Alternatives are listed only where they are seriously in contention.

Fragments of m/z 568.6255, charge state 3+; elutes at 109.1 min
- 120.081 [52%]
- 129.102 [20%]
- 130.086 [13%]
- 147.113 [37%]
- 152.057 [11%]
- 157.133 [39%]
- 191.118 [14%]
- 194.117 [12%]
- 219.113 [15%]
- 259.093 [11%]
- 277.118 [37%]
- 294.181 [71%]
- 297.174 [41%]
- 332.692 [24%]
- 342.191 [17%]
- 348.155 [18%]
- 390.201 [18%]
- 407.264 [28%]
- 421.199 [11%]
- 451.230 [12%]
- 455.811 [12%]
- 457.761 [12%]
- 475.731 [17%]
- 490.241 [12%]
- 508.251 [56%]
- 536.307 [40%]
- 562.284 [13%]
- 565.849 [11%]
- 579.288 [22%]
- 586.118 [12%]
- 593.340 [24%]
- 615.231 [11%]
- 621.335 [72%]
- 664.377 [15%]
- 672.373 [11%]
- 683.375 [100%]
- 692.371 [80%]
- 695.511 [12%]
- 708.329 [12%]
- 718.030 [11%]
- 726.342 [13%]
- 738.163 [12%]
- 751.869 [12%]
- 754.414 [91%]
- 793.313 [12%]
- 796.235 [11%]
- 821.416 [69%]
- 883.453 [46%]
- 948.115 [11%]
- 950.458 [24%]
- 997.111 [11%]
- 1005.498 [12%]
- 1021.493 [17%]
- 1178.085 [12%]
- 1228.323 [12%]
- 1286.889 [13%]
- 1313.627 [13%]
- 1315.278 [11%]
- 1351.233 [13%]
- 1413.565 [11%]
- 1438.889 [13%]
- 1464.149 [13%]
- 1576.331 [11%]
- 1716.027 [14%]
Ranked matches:
1. AIEHGLAEEAFEIFK - confident, 99%
Mods: none | Molecular formula: C79H118N18O24 | Calculated mass: 1702.8566 Da | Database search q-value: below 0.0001 | Protein's organism: Chlamydomonas reinhardtii | Observed mass: 1702.855 Da | Stretches of unproven order: A1-H4
Interpreted peaks: {"147.113": "y1", "294.181": "y2", "407.264": "y3", "536.307": "y4", "683.375": "y5", "342.191": "y5++", "754.414": "y6", "883.453": "y7", "451.230": "b4", "508.251": "b5", "621.335": "b6", "692.371": "b7", "821.416": "b8", "950.458": "b9", "475.731": "b9++", "1021.493": "b10", "129.102": "y1-H2O", "130.086": "y1-NH3", "490.241": "b5-H2O", "157.133": "a2", "593.340": "a6", "664.377": "a7", "191.118": "internal AF-CO", "219.113": "internal AF", "259.093": "internal EE", "277.118": "internal FE", "348.155": "internal EAF", "390.201": "internal FEI", "120.081": "imm(F)"}

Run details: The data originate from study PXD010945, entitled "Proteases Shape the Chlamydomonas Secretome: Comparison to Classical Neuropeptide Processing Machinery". The sample material stems from Chlamydomonas reinhardtii. Experimental condition: material: soluble secretome of mating gametes; extract: SDS-PAGE gel slice, tryptic digest. Proteins were subjected to digestion with trypsin. These spectra were measured on Orbitrap Fusion.